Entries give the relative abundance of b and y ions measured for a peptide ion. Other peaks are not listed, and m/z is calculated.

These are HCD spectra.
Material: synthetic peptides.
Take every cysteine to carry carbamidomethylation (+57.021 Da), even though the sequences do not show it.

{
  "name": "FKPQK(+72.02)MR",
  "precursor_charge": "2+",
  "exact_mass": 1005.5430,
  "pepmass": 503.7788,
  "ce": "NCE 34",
  "MZ": [175.119,276.171,306.159,366.197,430.245,506.276,634.334,731.387],
  "I": [44,69,16,258,50,56,84,999],
  "ann": ["y1+","b2+","y2+","y5++","y6++","y3+","y4+","y5+"]
}

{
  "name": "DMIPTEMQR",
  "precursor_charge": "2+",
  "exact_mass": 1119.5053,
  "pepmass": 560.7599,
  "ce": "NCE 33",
  "MZ": [175.119,247.075,303.178,332.658,360.159,381.184,434.218,437.726,563.261,664.308,761.361,874.445],
  "I": [46,325,10,2,15,201,51,6,69,111,999,49],
  "ann": ["y1+","b2+","y2+","y5++","b3+","y6++","y3+","y7++","y4+","y5+","y6+","y7+"]
}

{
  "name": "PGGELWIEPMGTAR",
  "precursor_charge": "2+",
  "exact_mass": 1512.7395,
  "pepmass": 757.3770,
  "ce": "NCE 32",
  "MZ": [155.081,175.119,212.103,246.156,341.146,347.204,381.184,404.225,454.230,535.266,587.308,632.318,640.309,753.393,761.361,874.445,882.436,1060.524,1173.609,1302.651,1359.673,1416.694],
  "I": [251,263,280,61,999,38,3,67,555,28,14,810,400,139,660,740,43,827,332,56,19,162],
  "ann": ["b2+","y1+","b3+","y2+","b4+","y3+","y7++","y4+","b5+","y5+","y10++","y6+","b6+","b7+","y7+","y8+","b8+","y9+","y10+","y11+","y12+","y13+"]
}

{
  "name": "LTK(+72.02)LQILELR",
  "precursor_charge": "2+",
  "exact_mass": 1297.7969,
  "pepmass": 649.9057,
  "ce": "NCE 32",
  "MZ": [175.119,215.139,288.203,322.211,415.255,417.246,442.782,528.339,530.330,542.840,593.364,643.414,656.398,769.482,771.472,882.566,884.556,1011.608,1084.672,1185.720],
  "I": [265,175,394,1,335,248,2,58,354,76,56,444,46,20,999,3,963,7,461,120],
  "ann": ["y1+","b2+","y2+","y5++","b3+","y3+","y7++","b4+","y4+","y8++","y9++","y5+","b5+","b6+","y6+","b7+","y7+","b8+","y8+","y9+"]
}

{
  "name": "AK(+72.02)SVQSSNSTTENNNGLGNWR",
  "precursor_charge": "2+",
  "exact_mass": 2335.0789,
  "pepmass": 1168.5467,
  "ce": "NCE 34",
  "MZ": [175.119,272.160,359.193,361.198,532.263,702.368,816.411,930.454,1044.497,1173.540,1274.587,1375.635,1462.667,1750.774],
  "I": [484,999,535,250,707,286,292,249,610,259,403,247,449,404],
  "ann": ["y1+","b2+","b3+","y2+","y4+","y6+","y7+","y8+","y9+","y10+","y11+","y12+","y13+","y16+"]
}

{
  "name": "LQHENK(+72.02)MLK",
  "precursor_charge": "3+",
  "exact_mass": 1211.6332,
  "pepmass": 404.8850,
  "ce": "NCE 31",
  "MZ": [147.113,190.108,196.122,242.150,254.629,260.197,296.180,311.651,379.209,391.237,411.709,417.723,477.229,486.253,508.251,591.353,622.294,705.396,822.410,834.439,953.451,971.498],
  "I": [999,26,31,30,28,330,28,27,69,191,158,14,37,193,30,83,69,97,125,102,24,5],
  "ann": ["y1+","b3++","y3++","b2+","b4++","y2+","y4++","b5++","b3+","y3+","b6++","y6++","b7++","y7++","b4+","y4+","b5+","y5+","b6+","y6+","b7+","y7+"]
}

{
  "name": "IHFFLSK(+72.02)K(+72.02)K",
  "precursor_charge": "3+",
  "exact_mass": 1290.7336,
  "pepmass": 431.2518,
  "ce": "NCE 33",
  "MZ": [147.113,251.150,274.176,317.692,347.229,398.219,545.287,547.345,634.377,658.371,747.461],
  "I": [76,629,24,42,730,999,260,299,551,33,27],
  "ann": ["y1+","b2+","y3++","y4++","y2+","b3+","b4+","y3+","y4+","b5+","y5+"]
}

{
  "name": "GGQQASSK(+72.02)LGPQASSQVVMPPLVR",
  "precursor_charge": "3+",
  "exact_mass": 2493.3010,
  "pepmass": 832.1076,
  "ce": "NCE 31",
  "MZ": [115.050,175.119,243.109,274.187,291.192,371.167,442.204,484.324,529.237,581.377,616.269,641.823,685.339,712.417,728.855,783.427,811.486,910.554,929.469,986.490,1038.613,1054.526,1062.578,1125.645,1160.602,1211.601,1212.677,1282.639,1283.714,1369.671,1411.773],
  "I": [56,677,128,26,52,107,103,49,79,718,30,45,14,435,11,46,999,249,92,11,52,10,11,148,20,19,53,13,49,25,22],
  "ann": ["b2+","y1+","b3+","y2+","y5++","b4+","b5+","y4+","b6+","y5+","b7+","b13++","b14++","y6+","b15++","y15++","y7+","y8+","b9+","b10+","y9+","b21++","y20++","y10+","b23++","b12+","y11+","b13+","y12+","b14+","y13+"]
}